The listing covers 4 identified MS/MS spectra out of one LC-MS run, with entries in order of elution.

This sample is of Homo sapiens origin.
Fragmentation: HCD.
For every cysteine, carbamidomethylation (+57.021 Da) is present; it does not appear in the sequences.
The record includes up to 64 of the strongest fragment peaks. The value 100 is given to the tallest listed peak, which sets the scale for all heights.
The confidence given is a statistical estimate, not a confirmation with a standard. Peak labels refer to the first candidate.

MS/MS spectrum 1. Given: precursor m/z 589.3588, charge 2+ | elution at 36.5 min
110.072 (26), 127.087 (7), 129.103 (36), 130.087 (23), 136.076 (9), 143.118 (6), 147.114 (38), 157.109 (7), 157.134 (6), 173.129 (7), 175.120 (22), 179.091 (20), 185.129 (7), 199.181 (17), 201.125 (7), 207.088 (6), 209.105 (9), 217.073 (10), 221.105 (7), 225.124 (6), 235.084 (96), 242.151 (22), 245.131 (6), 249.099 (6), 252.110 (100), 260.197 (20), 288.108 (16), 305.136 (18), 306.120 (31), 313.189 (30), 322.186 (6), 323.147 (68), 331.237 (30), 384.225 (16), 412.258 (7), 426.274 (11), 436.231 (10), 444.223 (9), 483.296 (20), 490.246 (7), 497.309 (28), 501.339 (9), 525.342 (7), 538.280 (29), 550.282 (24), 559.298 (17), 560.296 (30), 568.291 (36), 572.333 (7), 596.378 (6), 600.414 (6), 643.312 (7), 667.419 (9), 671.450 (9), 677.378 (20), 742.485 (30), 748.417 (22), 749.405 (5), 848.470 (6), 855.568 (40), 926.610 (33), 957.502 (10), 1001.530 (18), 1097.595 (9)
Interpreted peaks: y1 147.114, y2 260.197, y3 331.237, y5 501.339, y6 600.414, y7 671.450, y8 742.485, y9 855.568, y10 926.610, b2 252.110, b3 323.147, b4 436.231, b7 677.378, b8 748.417, y1-H2O 129.103, y1-NH3 130.087, b2-NH3 235.084, b3-H2O 305.136, b3-NH3 306.120, b5-NH3 490.246, b6-H2O 560.296, int(AI-CO) 157.134, int(AI) 185.129, int(HA) 209.105, int(AAV) 242.151, int(AAVA) 313.189, Imm-H 110.072
First choice: NHAIAAVAVALK
How sure: 99%
Modified residues: none
Precursor mass error: +4.4 ppm
Intensity explained: 63%
Precursor neutral mass: 1176.703 Da
Order taken from the database: N1-H2

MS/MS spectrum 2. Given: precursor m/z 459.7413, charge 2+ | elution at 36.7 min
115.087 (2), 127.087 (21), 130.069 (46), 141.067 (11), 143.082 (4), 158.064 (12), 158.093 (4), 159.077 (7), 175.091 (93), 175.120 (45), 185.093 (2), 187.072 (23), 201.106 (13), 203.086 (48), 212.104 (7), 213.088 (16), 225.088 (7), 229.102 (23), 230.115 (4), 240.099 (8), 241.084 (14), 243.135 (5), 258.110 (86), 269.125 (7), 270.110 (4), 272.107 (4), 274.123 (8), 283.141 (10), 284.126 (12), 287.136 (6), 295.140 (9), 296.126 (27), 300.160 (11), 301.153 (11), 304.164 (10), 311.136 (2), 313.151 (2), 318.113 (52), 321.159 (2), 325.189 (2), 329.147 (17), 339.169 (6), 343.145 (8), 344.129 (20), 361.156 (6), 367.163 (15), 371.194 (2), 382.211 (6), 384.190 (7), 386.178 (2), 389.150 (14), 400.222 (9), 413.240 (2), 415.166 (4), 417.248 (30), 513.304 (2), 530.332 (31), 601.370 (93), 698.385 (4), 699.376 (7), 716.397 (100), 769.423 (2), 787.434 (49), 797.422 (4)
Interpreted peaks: y1 175.120, y2 304.164, y3 417.248, y4 530.332, y5 601.370, y6 716.397, y7 787.434, b2 203.086, b3 318.113, b4 389.150, y1-NH3 158.093, y2-NH3 287.136, y3-NH3 400.222, y4-NH3 513.304, y6-H2O 698.385, y6-NH3 699.376, y7-H2O 769.423, a2 175.091, a4 361.156, int(AD-CO) 159.077, int(AD) 187.072, int(LE) 243.135, int(ADA) 258.110, int(ADAL) 371.194, int(DALL) 413.240
First choice: MADALLER
How sure: 99%
Modified residues: none
Precursor mass error: +4.3 ppm
Intensity explained: 65%
Precursor neutral mass: 917.468 Da
Order taken from the database: none

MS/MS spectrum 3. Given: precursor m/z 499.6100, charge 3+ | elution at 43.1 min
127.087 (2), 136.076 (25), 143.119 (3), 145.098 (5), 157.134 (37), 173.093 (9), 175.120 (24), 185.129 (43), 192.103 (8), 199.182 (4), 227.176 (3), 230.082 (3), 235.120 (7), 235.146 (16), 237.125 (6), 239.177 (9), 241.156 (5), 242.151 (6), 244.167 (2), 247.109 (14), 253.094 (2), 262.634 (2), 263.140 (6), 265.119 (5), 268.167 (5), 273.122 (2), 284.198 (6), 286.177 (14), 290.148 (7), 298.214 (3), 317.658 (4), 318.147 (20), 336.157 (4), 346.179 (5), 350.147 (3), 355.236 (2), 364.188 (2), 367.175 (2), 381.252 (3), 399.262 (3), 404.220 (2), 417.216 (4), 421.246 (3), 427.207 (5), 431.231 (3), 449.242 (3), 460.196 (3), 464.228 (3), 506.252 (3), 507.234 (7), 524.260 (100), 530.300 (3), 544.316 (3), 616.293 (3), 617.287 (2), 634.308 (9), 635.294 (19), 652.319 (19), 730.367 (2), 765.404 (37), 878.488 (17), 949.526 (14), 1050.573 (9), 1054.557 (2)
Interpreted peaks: y1 175.120, y2 290.148, y3 427.207, y4 524.260, y4 2+ 262.634, y5 652.319, y6 765.404, y7 878.488, y8 949.526, y9 1050.573, b2 185.129, b3 284.198, y2-NH3 273.122, y4-H2O 506.252, y4-NH3 507.234, y5-H2O 634.308, y5-NH3 635.294, y5-H2O 2+ 317.658, y5-NH3 2+ 318.147, y7-NH3 2+ 431.231, b5-H2O 530.300, a2 157.134, int(TA-CO) 145.098, int(TA) 173.093, int(LL-CO) 199.182, int(LL) 227.176, int(PH) 235.120, int(VY-CO) 235.146, int(YT-CO) 237.125, int(LQ) 242.151, int(YT-H2O) 247.109, int(HD) 253.094, int(VY) 263.140, int(YT) 265.119, int(TAL-H2O) 268.167, int(TAL) 286.177, int(ALL) 298.214, int(YTA) 336.157, int(VYT-H2O) 346.179, int(PHD) 350.147, int(LLQ) 355.236, int(VYT) 364.188, int(TALL) 399.262, int(YTAL) 449.242, Imm-Y 136.076
First choice: LAVYTALLQPHDR
How sure: 90%
Modified residues: none
Precursor mass error: -4.4 ppm
Intensity explained: 89%
Precursor neutral mass: 1495.808 Da
Order taken from the database: L1-A2

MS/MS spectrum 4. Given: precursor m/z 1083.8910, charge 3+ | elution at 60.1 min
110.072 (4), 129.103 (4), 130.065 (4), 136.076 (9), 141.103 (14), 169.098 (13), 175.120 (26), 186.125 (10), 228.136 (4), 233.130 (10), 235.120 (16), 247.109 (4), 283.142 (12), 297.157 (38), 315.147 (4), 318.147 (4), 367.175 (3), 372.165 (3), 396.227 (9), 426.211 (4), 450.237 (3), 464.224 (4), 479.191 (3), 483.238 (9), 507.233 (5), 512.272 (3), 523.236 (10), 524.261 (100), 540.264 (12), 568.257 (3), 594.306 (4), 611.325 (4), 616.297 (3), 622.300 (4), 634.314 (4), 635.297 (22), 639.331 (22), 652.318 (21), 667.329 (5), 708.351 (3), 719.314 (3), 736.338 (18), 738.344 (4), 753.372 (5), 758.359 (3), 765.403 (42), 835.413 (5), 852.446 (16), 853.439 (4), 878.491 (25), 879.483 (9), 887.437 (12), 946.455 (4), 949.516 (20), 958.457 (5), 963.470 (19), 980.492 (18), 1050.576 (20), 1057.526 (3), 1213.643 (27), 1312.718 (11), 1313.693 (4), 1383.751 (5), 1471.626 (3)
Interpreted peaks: y1 175.120, y4 524.261, y5 652.318, y6 765.403, y7 878.491, y8 949.516, y9 1050.576, y10 1213.643, y11 1312.718, y12 1383.751, b2 169.098, b3 297.157, b4 483.238, b5 540.264, b6 639.331, b7 753.372, b8 852.446, b9 980.492, y4-NH3 507.233, y5-H2O 634.314, y5-NH3 635.297, y5-NH3 2+ 318.147, b5-NH3 523.236, b6-NH3 622.300, b7-NH3 736.338, b8-NH3 835.413, b9-NH3 963.470, a2 141.103, int(VQ) 228.136, int(PH) 235.120, int(PAN) 283.142, int(QW) 315.147, int(PANL) 396.227, Imm-H 110.072, Imm-Y 136.076
First choice: PAQWGVNVQPYSGSPANLAVYTALLQPHDR
How sure: 99%
Modified residues: none
Precursor mass error: +4.5 ppm
Intensity explained: 82%
Precursor neutral mass: 3248.651 Da
Order taken from the database: P1-A2, P10-L18, P27-D29